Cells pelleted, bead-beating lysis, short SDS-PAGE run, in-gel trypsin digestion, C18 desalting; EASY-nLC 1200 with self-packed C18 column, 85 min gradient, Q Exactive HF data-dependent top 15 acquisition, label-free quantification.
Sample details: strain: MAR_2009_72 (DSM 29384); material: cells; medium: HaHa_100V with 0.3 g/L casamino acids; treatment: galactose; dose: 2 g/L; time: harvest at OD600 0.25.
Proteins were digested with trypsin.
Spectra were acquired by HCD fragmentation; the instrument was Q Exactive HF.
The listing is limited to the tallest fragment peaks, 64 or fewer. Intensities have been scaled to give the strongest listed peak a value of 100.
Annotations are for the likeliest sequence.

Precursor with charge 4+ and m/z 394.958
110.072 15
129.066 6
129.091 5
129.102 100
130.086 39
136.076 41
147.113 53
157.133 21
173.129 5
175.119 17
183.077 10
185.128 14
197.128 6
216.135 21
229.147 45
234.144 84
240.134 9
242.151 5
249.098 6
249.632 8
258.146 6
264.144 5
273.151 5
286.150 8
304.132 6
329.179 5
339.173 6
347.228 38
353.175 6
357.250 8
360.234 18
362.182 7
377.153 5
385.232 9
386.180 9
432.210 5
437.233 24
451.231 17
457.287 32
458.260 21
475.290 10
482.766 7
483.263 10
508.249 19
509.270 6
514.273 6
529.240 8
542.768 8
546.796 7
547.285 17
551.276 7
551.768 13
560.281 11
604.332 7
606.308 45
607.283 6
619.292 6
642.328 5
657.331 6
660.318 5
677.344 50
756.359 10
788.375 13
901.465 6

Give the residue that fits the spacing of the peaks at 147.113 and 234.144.
Subtraction gives 87.031, which matches the residue mass of serine (S) (87.032).

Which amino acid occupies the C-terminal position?
Lysine, i.e. K.

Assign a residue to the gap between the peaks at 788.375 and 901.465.
A residue mass of 113.084, that of leucine or isoleucine (L/I), matches the observed gap of 113.090.

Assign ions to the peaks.
- y1-H2O, 129.102
- y1-NH3, 130.086
- y1, 147.113
- y2-H2O, 216.135
- y2, 234.144
- y5-NH3(2+), 273.151
- b8(3+), 339.173
- y3, 347.228
- b6-NH3(2+), 386.180
- b7(2+), 451.231
- y4-NH3, 458.260
- y4, 475.290
- b8(2+), 508.249
- int(DREQ), 529.240
- b9-H2O(2+), 542.768
- b9(2+), 551.768
- b10-NH3(2+), 607.283
- b5, 660.318
- b6, 788.375
- b7, 901.465

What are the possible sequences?
MKDREQINSQISK
Probability correct: 0.99

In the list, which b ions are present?
b5, b6, b7, b8 and b9.

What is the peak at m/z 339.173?
Assignment for m/z 339.173: b8(3+), i.e. the first 8 residues (MKDREQIN), charge 3+.